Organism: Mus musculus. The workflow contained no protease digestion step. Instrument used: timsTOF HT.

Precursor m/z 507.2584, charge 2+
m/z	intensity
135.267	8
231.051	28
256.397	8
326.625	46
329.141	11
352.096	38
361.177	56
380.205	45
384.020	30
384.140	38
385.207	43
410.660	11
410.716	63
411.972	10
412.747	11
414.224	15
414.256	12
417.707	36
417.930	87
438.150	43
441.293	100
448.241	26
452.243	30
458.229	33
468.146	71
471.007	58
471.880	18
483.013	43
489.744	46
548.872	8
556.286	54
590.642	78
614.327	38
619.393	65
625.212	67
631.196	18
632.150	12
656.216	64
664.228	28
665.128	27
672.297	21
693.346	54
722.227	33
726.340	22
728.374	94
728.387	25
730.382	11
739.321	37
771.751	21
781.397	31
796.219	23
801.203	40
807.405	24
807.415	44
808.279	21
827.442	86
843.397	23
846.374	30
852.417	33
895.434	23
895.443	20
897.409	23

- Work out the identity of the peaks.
  y4 at 361.177, y5 +P at 458.229, y6 +R at 614.327, y7 +N at 728.374, y8 +V at 827.442, y8(2+) at 414.224, b5 at 556.286, b8 +PPG at 807.415

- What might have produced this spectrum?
  ADVNRPPGST [0.99]

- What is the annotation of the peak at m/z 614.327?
  It is y6 at m/z 614.327: the last 6 residues (RPPGST), charge 1+.